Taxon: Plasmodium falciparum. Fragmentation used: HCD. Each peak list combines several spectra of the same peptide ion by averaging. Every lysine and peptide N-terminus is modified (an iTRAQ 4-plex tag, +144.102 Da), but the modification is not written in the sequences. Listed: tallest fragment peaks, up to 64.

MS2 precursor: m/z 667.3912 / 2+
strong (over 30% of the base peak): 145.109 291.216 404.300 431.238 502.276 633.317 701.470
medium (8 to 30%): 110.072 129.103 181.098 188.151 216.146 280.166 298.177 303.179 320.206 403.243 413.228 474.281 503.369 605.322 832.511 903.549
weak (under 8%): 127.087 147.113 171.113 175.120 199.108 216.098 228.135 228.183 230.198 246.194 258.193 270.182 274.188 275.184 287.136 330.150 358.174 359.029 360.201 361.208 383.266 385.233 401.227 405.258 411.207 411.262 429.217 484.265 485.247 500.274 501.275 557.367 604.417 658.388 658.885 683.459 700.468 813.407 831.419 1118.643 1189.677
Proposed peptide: ASQAMPTVIK
P(correct): 99%
Modified residues: only the fixed ones
Elemental formula: C53[13C]6H104N14[15N]2O16S
Calculated mass: 1332.7679 Da
Fragment ions: 502.276 = b4, 291.216 = y1, 701.470 = y5, 404.300 = y2, 431.238 = b3, 633.317 = b5, 145.109 = cleaved tag, 216.146 = b1, 188.151 = a1, 503.369 = y3, 832.511 = y6, 403.243 = a3, 474.281 = a4, 298.177 = internal-PTV, 413.228 = b3-H2O, 605.322 = a5, 280.166 = internal-PTV-H2O, 181.098 = internal-PT-H2O, 303.179 = b2, 903.549 = y7, 604.417 = y4, 287.136 = internal-SQA, 658.885 = precursor-NH3(2+), 199.108 = internal-PT, 658.388 = precursor-H2O(2+), 683.459 = y5-H2O, 411.262 = internal-PTVI, 1118.643 = y9, 813.407 = b7-H2O, 216.098 = internal-SQ, 484.265 = b4-H2O, 831.419 = b7, 274.188 = y1-NH3, 330.150 = internal-MPT, 171.113 = internal-PT-CO, 485.247 = b4-NH3, 429.217 = internal-MPTV, 275.184 = a2